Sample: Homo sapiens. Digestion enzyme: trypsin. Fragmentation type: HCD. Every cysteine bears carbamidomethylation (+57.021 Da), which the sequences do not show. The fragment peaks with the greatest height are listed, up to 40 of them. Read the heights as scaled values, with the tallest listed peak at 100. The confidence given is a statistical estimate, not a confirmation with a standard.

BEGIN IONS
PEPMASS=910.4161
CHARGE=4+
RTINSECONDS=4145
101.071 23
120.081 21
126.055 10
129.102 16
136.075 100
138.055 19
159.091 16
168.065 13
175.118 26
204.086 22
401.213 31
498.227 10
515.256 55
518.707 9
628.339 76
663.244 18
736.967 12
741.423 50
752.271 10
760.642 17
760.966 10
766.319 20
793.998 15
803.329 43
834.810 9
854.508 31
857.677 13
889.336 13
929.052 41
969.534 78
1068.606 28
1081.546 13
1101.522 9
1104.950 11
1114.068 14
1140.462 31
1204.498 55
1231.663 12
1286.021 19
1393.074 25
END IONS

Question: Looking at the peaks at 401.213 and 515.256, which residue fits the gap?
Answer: Peak-to-peak difference 114.043; matches asparagine (N), residue mass 114.043.

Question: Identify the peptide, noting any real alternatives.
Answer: YDDSRDHFCELDDERSPAAQYVDLLLNPER
P(correct): 0.99

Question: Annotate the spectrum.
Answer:
ion	m/z
imm Q	101.07
imm F	120.08
imm Y	136.08
y1	175.12
y3	401.21
y4-NH3	498.23
y4	515.26
b8²⁺	518.71
y5	628.34
b10²⁺	663.24
b18³⁺	736.97
y6	741.42
b19³⁺	760.64
b20³⁺	803.33
b13²⁺	834.81
y7	854.51
b21³⁺	857.68
b7	889.34
b23³⁺	929.05
y8	969.53
y9	1068.61
b18²⁺	1104.95
b19²⁺	1140.46
b20²⁺	1204.50
y10	1231.66
b21²⁺	1286.02
b23²⁺	1393.07

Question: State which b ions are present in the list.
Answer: b7, b8, b10, b13, b18, b19, b20, b21 and b23.

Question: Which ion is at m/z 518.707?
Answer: What appears at m/z 518.707 is b8²⁺, namely the first 8 residues (YDDSRDHF), charge 2+.

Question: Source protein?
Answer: ERO1-like protein beta (ERO1B, Q86YB8), residues 157 to 186.